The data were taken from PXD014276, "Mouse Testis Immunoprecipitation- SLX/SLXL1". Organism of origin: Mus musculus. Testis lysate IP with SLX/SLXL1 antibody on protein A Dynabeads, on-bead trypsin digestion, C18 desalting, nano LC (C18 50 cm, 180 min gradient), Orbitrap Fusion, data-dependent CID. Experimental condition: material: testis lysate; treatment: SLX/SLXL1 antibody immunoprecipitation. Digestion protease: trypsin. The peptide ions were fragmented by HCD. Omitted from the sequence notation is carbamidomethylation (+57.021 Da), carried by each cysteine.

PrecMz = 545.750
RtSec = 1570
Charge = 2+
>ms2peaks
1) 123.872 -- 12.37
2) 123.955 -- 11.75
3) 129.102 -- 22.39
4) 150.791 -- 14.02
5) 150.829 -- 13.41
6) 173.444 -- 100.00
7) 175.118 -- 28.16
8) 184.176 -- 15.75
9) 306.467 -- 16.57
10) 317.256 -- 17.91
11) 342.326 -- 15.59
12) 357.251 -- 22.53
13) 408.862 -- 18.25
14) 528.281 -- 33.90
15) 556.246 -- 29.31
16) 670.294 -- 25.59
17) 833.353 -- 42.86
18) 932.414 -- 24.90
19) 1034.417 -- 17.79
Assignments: 175.118 = y1 +R, 556.246 = y4 +HED, 670.294 = y5 +N, 833.353 = y6 +Y, 932.414 = y7 +V
Peptide matches:
* TGVYNHEDR: very high, 99%
Modifications: none
Formula: C45H67N15O17
Monoisotopic mass: 1089.4839 Da
Measured neutral mass: 1089.485 Da